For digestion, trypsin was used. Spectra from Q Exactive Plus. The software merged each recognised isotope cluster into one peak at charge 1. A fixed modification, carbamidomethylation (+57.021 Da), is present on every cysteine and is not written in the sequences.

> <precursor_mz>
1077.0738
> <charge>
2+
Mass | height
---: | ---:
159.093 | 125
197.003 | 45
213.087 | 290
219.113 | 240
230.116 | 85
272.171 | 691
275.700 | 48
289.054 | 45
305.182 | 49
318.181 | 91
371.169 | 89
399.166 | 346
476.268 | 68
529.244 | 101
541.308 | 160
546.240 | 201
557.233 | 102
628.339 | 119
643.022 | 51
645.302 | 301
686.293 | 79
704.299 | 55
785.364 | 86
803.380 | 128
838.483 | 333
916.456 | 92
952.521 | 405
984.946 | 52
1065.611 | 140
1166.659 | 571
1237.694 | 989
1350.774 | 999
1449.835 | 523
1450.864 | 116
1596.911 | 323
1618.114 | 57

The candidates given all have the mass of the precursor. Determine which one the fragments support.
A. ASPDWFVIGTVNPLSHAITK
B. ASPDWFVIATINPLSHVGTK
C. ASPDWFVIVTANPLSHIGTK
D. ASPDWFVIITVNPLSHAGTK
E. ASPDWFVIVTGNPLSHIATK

B, namely ASPDWFVIATINPLSHVGTK. Counting the matched b and y ions gives 8 for A, 15 for B, 9 for C, 9 for D and 8 for E.

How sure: firm
Labelled peaks: immonium W 159.093 | int PD 213.087 | y3 305.182 | int PDW 399.166 | a5 529.244 | y5 541.308 | b5 557.233 | y6 628.339 | int PDWFV 645.302 | b6-H2O 686.293 | b6 704.299 | b7-H2O 785.364 | b7 803.380 | y8 838.483 | b8 916.456 | y9 952.521 | y10 1065.611 | y11 1166.659 | y12 1237.694 | y13 1350.774 | y14 1449.835 | y15 1596.911